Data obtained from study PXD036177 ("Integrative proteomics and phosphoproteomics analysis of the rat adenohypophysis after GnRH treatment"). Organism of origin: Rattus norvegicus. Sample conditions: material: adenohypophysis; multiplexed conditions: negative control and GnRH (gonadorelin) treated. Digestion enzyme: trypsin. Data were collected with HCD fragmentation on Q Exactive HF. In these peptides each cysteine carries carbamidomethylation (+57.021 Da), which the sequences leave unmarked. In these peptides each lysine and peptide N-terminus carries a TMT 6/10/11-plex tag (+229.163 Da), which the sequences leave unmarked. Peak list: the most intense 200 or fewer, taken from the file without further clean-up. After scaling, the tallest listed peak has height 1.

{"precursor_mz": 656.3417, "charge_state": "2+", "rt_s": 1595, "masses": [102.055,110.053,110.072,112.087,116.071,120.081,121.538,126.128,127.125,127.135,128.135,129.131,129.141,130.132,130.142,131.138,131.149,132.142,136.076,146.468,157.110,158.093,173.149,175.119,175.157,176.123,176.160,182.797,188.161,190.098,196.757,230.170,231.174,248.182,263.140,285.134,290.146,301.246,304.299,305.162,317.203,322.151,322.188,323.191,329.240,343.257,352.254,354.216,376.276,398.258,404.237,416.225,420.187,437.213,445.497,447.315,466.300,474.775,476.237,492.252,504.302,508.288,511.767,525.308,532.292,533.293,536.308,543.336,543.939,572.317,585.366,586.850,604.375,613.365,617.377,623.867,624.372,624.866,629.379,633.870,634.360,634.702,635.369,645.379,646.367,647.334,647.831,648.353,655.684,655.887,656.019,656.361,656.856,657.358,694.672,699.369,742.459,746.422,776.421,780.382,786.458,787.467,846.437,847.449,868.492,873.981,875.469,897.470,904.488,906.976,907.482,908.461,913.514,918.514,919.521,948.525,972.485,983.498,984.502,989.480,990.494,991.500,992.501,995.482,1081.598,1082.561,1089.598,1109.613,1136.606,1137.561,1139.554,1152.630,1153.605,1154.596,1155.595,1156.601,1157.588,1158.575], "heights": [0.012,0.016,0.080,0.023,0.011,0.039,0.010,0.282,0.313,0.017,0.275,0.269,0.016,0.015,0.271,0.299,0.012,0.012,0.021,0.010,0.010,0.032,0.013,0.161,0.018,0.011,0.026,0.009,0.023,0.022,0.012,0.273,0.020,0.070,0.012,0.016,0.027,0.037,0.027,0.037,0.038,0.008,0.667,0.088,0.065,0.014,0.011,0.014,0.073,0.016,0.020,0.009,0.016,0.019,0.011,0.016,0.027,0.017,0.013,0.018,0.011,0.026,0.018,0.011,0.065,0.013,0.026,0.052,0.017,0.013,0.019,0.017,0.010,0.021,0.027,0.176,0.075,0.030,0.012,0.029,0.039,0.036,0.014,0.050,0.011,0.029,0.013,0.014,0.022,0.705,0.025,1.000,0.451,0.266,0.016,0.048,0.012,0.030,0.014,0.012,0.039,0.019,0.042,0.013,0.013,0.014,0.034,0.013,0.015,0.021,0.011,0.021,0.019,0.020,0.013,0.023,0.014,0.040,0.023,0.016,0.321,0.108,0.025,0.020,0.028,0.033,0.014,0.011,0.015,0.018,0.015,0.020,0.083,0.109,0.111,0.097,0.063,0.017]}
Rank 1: SSQITEDFR
Reliability: 99%
Not ruled out: n/a
Elemental formula: C53[13C]4H91N14[15N]O20
Theoretical neutral mass: 1310.6669 Da
Share of listed intensity explained: 45%
Bonds covered: 8 of 8
Taxon: Rattus norvegicus
Neutral mass: 1310.669 Da
Explained peaks: 322.188 y2 | 990.494 b7 | 127.125 tag reporter | 131.138 tag reporter | 126.128 tag reporter | 128.135 tag reporter | 230.170 intact tag | 130.142 tag reporter | 129.131 tag reporter | 175.119 y1 | 991.500 b7 M+1 | 323.191 y2 M+1 | 532.292 b3 | 645.379 b4 | 120.081 imm(F) | 317.203 b1 | 305.162 y2-NH3 | 875.469 b6 | 158.093 y1-NH3 | 746.422 b5 | 647.334 prec-H2O^2 | 992.501 b7 M+2 | 112.087 imm(R-NH3) | 908.461 y7 | 404.237 b2 | 995.482 y8 | 231.174 intact tag M+1 | 437.213 y3 | 1137.561 b8 | 127.135 tag reporter | 129.141 tag reporter | 420.187 y3-NH3 | 130.132 tag reporter | 972.485 b7-H2O | 533.293 b3 M+1 | 647.831 prec-H2O^2 M+1 | 102.055 imm(E) | 132.142 tag reporter M+1 | 131.149 tag reporter | 780.382 y6 | 504.302 a3 | 176.123 y1 M+1 | 157.110 y1-H2O